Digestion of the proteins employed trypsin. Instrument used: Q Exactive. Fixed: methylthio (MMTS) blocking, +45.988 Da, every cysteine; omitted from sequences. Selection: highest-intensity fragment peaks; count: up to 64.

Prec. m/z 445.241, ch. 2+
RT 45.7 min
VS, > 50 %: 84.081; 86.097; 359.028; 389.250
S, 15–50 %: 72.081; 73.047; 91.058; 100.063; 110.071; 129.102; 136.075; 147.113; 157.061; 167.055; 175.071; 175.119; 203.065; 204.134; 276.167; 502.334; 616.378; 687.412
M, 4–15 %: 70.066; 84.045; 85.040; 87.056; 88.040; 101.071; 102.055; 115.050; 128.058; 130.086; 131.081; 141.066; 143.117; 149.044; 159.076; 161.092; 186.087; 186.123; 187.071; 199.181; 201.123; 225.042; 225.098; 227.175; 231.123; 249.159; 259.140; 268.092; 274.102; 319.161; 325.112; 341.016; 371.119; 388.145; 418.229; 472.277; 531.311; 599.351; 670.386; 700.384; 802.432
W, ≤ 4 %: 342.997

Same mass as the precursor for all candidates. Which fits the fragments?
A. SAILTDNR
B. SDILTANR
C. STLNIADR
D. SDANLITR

Answer: D
In terms of matched b and y ions, the counts are 3 for A, 5 for B, 2 for C and 10 for D.

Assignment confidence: very strong
Fragment ions: 86.097 -> L/I immonium; 87.056 -> N immonium; 88.040 -> D immonium; 175.071 -> a2+; 175.119 -> y1+; 203.065 -> b2+; 259.140 -> y2-NH3+; 274.102 -> b3+; 276.167 -> y2+; 371.119 -> b4-NH3+; 388.145 -> b4+; 389.250 -> y3+; 502.334 -> y4+; 599.351 -> y5-NH3+; 616.378 -> y5+; 670.386 -> y6-NH3+; 687.412 -> y6+; 802.432 -> y7+